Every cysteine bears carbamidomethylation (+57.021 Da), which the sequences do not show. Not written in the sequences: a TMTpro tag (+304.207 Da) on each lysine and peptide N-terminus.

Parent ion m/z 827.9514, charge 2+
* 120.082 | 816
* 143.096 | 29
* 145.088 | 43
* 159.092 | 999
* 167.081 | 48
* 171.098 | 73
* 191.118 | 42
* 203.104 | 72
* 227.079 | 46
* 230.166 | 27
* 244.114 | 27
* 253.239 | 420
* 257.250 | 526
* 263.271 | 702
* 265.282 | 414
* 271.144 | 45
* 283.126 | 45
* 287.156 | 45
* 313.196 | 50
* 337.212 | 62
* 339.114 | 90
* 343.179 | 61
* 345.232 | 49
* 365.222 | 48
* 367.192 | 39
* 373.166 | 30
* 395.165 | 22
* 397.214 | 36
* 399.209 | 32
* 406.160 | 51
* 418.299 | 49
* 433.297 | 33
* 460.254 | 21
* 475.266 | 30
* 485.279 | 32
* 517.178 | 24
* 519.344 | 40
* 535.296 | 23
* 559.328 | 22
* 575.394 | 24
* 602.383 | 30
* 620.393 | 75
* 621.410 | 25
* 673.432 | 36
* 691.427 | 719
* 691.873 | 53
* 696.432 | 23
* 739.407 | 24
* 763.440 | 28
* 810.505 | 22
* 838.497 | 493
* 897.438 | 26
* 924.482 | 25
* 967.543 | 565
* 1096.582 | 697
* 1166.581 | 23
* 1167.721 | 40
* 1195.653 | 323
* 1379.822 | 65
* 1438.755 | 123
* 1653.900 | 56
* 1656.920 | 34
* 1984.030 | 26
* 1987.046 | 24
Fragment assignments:
460.254	y4
559.328	y5 +V
418.299	b1 +L
519.344	b2 +T
620.393	b3 +T
691.427	b4 +A
838.497	b5 +F
967.543	b6 +E
1096.582	b7 +E
1195.653	b8 +V
1438.755	b10 +WG
602.383	b3-H2O
810.505	a5
203.104	internal TT
343.179	internal VWG
406.160	internal FEE
120.082	Imm-F
159.092	Imm-W
Peptide: LTTAFEEVWGVV, 99%
Theoretical neutral mass: 1653.8939 Da
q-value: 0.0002
Protein: 18S rRNA (pseudouridine(1248)-N1)-methyltransferase (Emg1, G3GUQ7)
Observed mass: 1653.888 Da
Order not shown by the fragments: W9-G10

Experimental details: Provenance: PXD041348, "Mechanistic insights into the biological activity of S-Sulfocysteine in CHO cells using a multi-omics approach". Derived from Cricetulus griseus. Protein cleavage by trypsin. These spectra were measured on timsTOF Pro.